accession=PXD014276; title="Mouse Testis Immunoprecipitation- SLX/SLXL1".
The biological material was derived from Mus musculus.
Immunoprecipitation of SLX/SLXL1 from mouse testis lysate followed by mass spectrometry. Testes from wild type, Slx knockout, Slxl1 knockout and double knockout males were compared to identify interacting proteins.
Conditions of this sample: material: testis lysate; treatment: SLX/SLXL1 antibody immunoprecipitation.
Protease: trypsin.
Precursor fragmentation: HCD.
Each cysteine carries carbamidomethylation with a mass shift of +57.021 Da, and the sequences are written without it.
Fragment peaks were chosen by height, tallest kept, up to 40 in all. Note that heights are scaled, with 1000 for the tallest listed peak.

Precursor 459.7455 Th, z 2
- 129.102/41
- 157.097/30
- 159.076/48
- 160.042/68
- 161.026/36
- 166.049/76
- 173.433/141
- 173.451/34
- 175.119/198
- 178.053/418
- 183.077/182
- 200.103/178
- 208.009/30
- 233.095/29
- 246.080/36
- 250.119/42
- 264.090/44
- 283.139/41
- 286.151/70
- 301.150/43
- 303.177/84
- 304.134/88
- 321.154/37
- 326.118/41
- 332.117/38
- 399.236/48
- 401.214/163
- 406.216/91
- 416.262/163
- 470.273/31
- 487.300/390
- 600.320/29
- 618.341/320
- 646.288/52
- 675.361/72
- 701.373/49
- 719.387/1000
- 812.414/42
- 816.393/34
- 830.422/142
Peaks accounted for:
ion	m/z
y1	175.119
y2	303.177
y3	416.262
y4	487.300
y5	618.341
y6	719.387
b2	200.103
b3	301.150
y2-NH3	286.151
y3-NH3	399.236
y4-NH3	470.273
y6-H2O	701.373
y7-NH3	830.422
b2-NH3	183.077
b3-H2O	283.139
int TM	233.095
int TMA	304.134
Top hit: AQTMALQR, probability 99%
Elemental formula: C37H67N13O12S
Theoretical neutral mass: 917.4753 Da
Precursor mass error: +1.3 ppm
Share of listed intensity explained: 65%
Bonds covered: 6 of 7
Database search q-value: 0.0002
Protein match: Cancer-associated gene 1 protein homolog (Cage1, Q5IR70)
Position in protein: 537-544
Taxon: Mus musculus
Observed mass: 917.476 Da
Order not fixed by the main ion series: A1-Q2